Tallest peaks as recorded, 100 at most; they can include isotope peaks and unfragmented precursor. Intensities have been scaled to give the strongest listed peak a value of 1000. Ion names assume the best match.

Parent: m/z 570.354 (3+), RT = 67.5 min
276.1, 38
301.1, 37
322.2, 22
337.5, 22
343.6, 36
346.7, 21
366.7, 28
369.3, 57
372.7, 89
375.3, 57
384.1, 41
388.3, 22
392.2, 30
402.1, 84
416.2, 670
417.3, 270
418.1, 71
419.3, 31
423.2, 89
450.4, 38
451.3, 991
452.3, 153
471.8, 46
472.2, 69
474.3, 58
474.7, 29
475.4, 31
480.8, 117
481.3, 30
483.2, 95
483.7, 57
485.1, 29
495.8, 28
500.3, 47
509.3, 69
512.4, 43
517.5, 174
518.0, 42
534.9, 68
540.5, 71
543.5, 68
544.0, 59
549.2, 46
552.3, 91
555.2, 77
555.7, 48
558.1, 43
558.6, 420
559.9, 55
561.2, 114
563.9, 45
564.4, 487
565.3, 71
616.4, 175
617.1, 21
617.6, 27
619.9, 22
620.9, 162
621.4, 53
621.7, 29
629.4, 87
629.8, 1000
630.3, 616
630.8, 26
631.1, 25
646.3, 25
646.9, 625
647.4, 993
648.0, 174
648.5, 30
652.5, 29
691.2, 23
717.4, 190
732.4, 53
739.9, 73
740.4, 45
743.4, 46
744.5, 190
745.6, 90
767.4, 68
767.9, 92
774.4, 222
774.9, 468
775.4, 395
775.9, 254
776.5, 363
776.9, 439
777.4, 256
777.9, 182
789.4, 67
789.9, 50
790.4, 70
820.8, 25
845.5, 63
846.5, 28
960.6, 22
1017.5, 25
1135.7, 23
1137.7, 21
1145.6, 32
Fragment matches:
  451.3 y1 +K[TMTpro]
  564.4 y2 +L
  483.2 y6(2+)
  646.9 y9(2+) +VVQ
  517.5 b2 +[TMTpro]-IV
  616.4 b3 +V
  744.5 b4 +Q
  372.7 b4(2+)
  845.5 b5 +T
  423.2 b5(2+)
  960.6 b6 +D
  480.8 b6(2+)
  1145.6 b8 +GQ
  629.8 b9(2+) +L
  620.9 b9-H2O(2+)
  452.3 y1 M+1
  565.3 y2 M+1
  745.6 b4 M+1
Top hit: [TMTpro]-IVVQTDGQLK[TMTpro] 0.90
Molecular formula: C64[13C]14H135N15[15N]4O22; Calculated monoisotopic mass: 1708.0380 Da; Intensity explained: 34%; Backbone bonds with an ion: 8 of 9

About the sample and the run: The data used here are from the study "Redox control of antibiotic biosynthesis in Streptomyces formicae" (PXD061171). The sample was sourced from Streptomyces formicae. Sample details: material: whole-cell biomass; medium: SFM agar; time: 5 days growth. The peptides come from proteins digested with trypsin. Recorded with CID fragmentation (instrument: Orbitrap Eclipse). Fragments were measured at unit resolution, so match them within 0.5 m/z.